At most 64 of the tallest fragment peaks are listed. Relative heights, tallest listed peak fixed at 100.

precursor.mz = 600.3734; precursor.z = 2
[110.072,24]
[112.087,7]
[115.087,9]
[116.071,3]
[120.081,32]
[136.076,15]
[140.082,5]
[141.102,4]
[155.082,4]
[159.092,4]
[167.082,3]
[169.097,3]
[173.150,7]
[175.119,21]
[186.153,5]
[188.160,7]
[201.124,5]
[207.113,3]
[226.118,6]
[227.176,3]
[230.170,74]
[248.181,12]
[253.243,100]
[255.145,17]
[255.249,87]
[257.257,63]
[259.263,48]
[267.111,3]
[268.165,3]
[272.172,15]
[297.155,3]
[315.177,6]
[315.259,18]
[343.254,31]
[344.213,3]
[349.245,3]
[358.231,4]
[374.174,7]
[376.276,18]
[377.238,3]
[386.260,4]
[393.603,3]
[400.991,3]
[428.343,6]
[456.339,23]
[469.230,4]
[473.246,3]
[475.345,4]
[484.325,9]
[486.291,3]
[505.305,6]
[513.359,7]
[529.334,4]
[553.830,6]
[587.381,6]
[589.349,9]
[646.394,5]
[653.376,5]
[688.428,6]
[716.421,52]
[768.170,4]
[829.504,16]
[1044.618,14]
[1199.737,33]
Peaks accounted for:
  112.087 imm(R-NH3)
  175.119 y1
  230.170 tag ion
  255.145 y2-NH3
  272.172 y2
  315.259 a1
  343.254 b1
  374.174 int(LME)
  428.343 a2
  456.339 b2
  473.246 int(MELV)
  484.325 y4
  587.381 b3
  688.428 a4
  716.421 b4
  829.504 b5
  1199.737 prec
Top hit: [TMT6plex]-LLMELVPR
Estimated confidence: 0.99
PTMs: a TMT 6/10/11-plex tag on the N-terminus
Elemental formula: C52[13C]4H99N12[15N]O13S
Theoretical neutral mass: 1198.7311 Da
Mass error: +1.0 ppm
Protein match: R3H-associated N-terminal domain-containing protein (KIW84_061706, A0A9D4W366)
Order not fixed by the main ion series: none

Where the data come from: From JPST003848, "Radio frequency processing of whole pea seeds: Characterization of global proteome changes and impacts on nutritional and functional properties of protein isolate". Sample origin: Lathyrus oleraceus subsp. oleraceus. Conditions of this sample: material: seed protein isolate. Enzymatic digestion was performed using trypsin. Instrument: Q Exactive.